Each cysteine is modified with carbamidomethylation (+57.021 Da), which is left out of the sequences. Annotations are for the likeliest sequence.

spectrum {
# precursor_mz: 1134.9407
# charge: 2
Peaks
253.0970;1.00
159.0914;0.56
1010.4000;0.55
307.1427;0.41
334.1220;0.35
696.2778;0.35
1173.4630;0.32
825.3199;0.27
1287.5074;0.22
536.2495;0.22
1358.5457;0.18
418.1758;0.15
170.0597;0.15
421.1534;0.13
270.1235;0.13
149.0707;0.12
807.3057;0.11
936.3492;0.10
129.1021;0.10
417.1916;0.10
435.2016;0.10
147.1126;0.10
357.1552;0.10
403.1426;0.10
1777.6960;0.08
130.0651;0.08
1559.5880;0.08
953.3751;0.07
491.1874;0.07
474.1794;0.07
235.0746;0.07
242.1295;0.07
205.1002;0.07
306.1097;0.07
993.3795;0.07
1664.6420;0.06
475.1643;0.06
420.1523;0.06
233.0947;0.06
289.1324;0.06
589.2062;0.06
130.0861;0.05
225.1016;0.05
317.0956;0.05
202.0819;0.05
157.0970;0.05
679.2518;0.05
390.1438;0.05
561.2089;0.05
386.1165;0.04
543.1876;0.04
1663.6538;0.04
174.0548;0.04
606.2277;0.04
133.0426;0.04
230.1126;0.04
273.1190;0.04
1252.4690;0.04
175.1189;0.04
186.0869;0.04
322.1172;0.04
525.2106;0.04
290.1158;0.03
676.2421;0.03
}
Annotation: y1 at 147.1126, y2 at 307.1427, y3 at 435.2016, y4 at 536.2495, y5 at 696.2778, y6 at 825.3199, y7 at 953.3751, y8 at 1010.4000, y9 at 1173.4630, y10 at 1287.5074, y11 at 1358.5457, y13 at 1663.6538, y14 at 1777.6960, b2 at 334.1220, b3 at 421.1534, b5 at 606.2277, y1-H2O at 129.1021, y1-NH3 at 130.0861, y2-H2O at 289.1324, y2-NH3 at 290.1158, y3-H2O at 417.1916, y3-NH3 at 418.1758, y5-NH3 at 679.2518, y6-H2O at 807.3057, y7-NH3 at 936.3492, y8-NH3 at 993.3795, y12-NH3 at 1559.5880, b2-CH4SO at 270.1235, b3-CH4SO at 357.1552, b3-H2O at 403.1426, b4-H2O at 474.1794, b5-NH3 at 589.2062, b6-NH3 at 676.2421, int. AN at 186.0869, int. NS at 202.0819, int. TQ at 230.1126, int. M(ox)S at 235.0746, int. SAN at 273.1190, int. SW(diox) at 306.1097, int. CTQ at 390.1438, int. NSW(diox) at 420.1523, int. ANSW(diox) at 491.1874, immonium C(cam) at 133.0426, immonium W at 159.0914
Peptide: WM(ox)SANSW(diox)ANYGQECTQCK
P(correct): 0.90
Monoisotopic mass: 2267.8670 Da
Mass error: -0.1 ppm
Intensity explained: 73%
Backbone bonds with an ion: 15 of 17
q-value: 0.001
Protein match: SFRICE_013428 (LOC118265342, A0A2H1V746)
Position in protein: 24-41
Organism: Spodoptera frugiperda
Measured neutral mass: 2267.867 Da
Order not shown by the fragments: W1-M2, S6-W7

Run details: The study's record names Spodoptera frugiperda and Trichoplusia ni. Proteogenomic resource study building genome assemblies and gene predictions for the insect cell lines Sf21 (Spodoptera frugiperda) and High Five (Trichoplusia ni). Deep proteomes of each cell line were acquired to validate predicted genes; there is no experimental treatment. Sample conditions: strain: Sf21; material: cells; extract: tryptic peptides, high pH reversed-phase prefractionated; method: MaxQuant Andromeda peak list, HCD FTMS. Proteins were subjected to digestion with trypsin. Multiply charged fragments may be listed at their singly charged m/z, since the data were charge-deconvoluted.